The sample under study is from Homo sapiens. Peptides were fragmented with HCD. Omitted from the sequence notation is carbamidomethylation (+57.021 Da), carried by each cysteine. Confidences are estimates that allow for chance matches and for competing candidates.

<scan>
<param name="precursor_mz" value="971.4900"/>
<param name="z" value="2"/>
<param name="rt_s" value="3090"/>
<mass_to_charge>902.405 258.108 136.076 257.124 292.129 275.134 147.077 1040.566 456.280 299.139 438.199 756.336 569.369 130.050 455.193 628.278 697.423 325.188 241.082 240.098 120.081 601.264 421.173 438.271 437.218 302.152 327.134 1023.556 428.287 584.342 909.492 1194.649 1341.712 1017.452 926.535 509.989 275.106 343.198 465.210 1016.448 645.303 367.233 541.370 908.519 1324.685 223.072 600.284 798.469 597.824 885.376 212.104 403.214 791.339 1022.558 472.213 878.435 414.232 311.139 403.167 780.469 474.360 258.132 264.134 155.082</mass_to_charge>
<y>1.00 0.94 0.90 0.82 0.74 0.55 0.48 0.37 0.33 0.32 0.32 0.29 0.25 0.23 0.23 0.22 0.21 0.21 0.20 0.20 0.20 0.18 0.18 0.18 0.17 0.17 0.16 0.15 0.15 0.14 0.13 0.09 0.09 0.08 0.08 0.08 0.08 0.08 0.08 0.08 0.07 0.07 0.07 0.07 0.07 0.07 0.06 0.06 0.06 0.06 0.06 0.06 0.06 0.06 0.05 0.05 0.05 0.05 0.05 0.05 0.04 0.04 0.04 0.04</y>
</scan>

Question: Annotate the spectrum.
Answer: 147.077 (y1), 275.134 (y2), 438.199 (y3), 601.264 (y4), 902.405 (y7), 1016.448 (y8), 456.280 (b5), 569.369 (b6), 697.423 (b7), 798.469 (b8), 926.535 (b9), 1040.566 (b10), 1194.649 (b12), 1341.712 (b13), 130.050 (y1-NH3), 257.124 (y2-H2O), 258.108 (y2-NH3), 421.173 (y3-NH3), 885.376 (y7-NH3), 367.233 (b4-H2O), 438.271 (b5-H2O), 780.469 (b8-H2O), 908.519 (b9-H2O), 909.492 (b9-NH3), 1022.558 (b10-H2O), 1023.556 (b10-NH3), 1324.685 (b13-NH3), 428.287 (a5), 541.370 (a6), 155.082 (int PG), 212.104 (int NP), 264.134 (int YQ-CO), 292.129 (int YQ), 299.139 (int YY-CO), 302.152 (int PGF), 311.139 (int FY), 325.188 (int IQT-H2O), 327.134 (int YY), 343.198 (int IQT), 414.232 (int TAIQ), 455.193 (int YYQ), 465.210 (int PGFY), 472.213 (int QTQN), 628.278 (int PGFYY), 756.336 (int PGFYYQ), 120.081 (immonium F), 136.076 (immonium Y), 1017.452 (y8 13C)

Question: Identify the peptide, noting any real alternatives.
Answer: LGLTAIQTQNPGFYYQQ, almost certain, 99%

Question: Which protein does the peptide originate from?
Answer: Trafficking protein particle complex subunit 11 (TRAPPC11, Q7Z392), residues 336 to 352.

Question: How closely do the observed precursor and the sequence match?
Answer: The deviation from the calculated m/z of 971.4889 is +1.1 ppm.

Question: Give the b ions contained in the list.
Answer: b5, b6, b7, b8, b9, b10, b12 and b13.

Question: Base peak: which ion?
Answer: m/z 902.405 is due to y7, that is, the last 7 residues (PGFYYQQ), charge 1+.